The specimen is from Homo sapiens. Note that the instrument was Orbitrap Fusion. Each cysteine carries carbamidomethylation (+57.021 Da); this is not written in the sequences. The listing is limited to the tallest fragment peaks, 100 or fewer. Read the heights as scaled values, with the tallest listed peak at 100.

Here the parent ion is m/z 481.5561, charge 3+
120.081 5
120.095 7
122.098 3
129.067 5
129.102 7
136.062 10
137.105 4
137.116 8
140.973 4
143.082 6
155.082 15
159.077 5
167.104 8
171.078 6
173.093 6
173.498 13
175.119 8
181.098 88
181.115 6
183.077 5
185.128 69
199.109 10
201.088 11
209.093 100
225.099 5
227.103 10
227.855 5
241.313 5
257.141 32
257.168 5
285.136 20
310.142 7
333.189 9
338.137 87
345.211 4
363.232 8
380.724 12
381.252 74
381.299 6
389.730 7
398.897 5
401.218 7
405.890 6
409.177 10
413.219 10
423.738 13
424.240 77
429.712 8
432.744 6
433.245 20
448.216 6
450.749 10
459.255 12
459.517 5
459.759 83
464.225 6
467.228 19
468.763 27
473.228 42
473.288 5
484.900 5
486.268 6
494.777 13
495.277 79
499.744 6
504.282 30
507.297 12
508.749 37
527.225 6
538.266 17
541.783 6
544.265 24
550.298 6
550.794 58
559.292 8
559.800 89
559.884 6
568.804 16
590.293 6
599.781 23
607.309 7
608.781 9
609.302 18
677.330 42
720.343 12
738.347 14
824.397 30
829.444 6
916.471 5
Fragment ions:
y1 +R(+10.01)	185.128
y3 +PV	381.252
y7++	429.712
y8++ +S	473.228
y9++ +A	508.749
y10++ +A	544.265
y11++ +E	608.781
b2 +EP	227.103
b9++	448.216
y5-H3PO4	507.297
y7-H3PO4++	380.724
y8-H3PO4++	424.240
y8-H2O++	464.225
y9-H3PO4++	459.759
y9-H2O++	499.744
y10-H3PO4++	495.277
y11-H3PO4++	559.800
y11-H2O++	599.781
b2-H2O	209.093
b3-H2O	338.137
b4-H2O	409.177
a2	199.109
int AA	143.082
int AS	159.077
int EA-CO	173.093
int EA-H2O	183.077
int EA	201.088
Putative peptide: EPEAASSR(+10.01)GS(+79.97)PVR(+10.01)
Estimated probability: 95%
PTMs: a heavy SILAC label on R8, phosphorylation on S10 and a heavy SILAC label on R13 | Cleavages seen: 8 of 12 | From protein: Ubiquitin carboxyl-terminal hydrolase 39 (USP39, Q53GS9) | Residues the ladder does not order: E1-P2, S7-G9, P11-V12